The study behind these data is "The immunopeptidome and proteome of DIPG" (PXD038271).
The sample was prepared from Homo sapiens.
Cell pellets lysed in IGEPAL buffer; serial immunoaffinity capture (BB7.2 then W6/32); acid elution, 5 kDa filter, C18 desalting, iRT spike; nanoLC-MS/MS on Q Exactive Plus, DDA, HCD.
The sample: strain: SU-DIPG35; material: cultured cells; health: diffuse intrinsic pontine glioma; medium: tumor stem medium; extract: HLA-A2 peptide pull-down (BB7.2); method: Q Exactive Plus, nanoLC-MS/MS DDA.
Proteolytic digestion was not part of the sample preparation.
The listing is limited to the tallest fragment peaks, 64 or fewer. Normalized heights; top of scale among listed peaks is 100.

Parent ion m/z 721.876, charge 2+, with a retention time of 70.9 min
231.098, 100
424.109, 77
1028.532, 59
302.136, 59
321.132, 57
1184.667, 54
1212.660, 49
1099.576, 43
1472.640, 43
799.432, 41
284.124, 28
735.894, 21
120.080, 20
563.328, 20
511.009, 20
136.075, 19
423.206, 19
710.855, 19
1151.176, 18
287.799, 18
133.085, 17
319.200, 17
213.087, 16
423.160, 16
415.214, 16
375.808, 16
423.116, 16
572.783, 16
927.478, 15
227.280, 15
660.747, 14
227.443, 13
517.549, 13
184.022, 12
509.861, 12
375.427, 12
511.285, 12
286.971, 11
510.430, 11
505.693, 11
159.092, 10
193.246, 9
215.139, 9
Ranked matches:
#1 [Acetyl]-TSALTQGLERIPD | firm, 99%
Modifications: acetylation on the N-terminus
Explained intensity: 43%
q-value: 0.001
Precursor neutral mass: 1441.737 Da
Residues the ladder does not order: T1-S2, T5-Q6, G7-R10, P12-D13
Assigned peaks: 799.432 is y7, 1028.532 is y9, 231.098 is b2, 302.136 is b3, 415.214 is b4, 1099.576 is b10, 1212.660 is b11, 213.087 is b2-H2O, 284.124 is b3-H2O, 1184.667 is a11